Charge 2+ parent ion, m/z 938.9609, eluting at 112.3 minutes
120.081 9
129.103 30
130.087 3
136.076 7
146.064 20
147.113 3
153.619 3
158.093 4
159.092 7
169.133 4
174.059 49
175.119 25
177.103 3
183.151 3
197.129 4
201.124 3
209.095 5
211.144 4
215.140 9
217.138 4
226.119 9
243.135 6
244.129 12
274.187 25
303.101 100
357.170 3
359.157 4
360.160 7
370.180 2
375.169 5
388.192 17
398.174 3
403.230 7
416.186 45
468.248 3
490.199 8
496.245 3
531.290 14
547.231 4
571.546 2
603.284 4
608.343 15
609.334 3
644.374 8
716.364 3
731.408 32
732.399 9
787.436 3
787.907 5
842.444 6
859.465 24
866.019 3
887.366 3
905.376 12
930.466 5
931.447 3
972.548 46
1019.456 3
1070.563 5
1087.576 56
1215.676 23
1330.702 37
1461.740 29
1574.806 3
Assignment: [Acetyl]-MEIMDKDLQSIQEVR - 99%
Modifications: acetylation on the N-terminus
Molecular formula: C78H133N21O28S2
Monoisotopic mass: 1875.9070 Da
Mass error: +0.1 ppm
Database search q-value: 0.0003
Observed mass: 1875.907 Da
Labelled peaks:
146.064 → a1+
158.093 → y1-NH3+
174.059 → b1+
175.119 → y1+
201.124 → int SI
215.140 → int EI-CO
243.135 → int EI
244.129 → int DK
274.187 → y2+
303.101 → b2+
359.157 → int DKD
360.160 → int IMD
375.169 → int MDK
388.192 → a3+
398.174 → b3-H2O+
403.230 → y3+
416.186 → b3+
490.199 → int MDKD
531.290 → y4+
547.231 → b4+
608.343 → y10++
644.374 → y5+
731.408 → y6+
787.907 → y13++
842.444 → y7-NH3+
859.465 → y7+
887.366 → b7-H2O+
905.376 → b7+
972.548 → y8+
1087.576 → y9+
1215.676 → y10+
1330.702 → y11+
1461.740 → y12+

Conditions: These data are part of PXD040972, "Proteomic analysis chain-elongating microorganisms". The sample: organism: Clostridium kluyveri-dominated enrichment culture; material: cell pellet; medium: mineral medium. The peptides result from digestion with trypsin. These are HCD spectra acquired on Q Exactive.